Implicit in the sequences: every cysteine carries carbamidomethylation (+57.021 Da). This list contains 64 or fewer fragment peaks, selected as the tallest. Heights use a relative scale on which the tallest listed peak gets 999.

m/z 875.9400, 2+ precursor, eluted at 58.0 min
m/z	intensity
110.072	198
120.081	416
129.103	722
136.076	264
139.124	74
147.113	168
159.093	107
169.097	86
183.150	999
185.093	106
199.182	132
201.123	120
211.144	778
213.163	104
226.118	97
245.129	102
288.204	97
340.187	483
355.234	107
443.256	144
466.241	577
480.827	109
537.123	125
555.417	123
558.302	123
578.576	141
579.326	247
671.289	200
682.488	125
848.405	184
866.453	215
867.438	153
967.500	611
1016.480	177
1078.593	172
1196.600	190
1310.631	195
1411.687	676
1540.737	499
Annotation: {"466.241": "y3 +YQR", "579.326": "y4 +L", "866.453": "y6 +TW", "967.500": "y7 +T", "1310.631": "y10 +DDL", "1411.687": "y11 +T", "1540.737": "y12 +E", "211.144": "b2 +PL", "340.187": "b3 +E", "671.289": "b6 +TDD", "183.150": "a2", "136.076": "imm. Y", "159.093": "imm. W"}
Leading candidate: PLETDDLTTWLYQR (confidence 99%)
Modifications: none
Chemical formula: C79H119N19O26
Calculated mass: 1749.8574 Da
Intensity explained: 58%
Bond coverage: 8 of 13
Species: Homo sapiens
Order not shown by the fragments: P1-L2, T9-W10, Y12-R14

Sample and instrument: Sample: Homo sapiens. These are HCD spectra.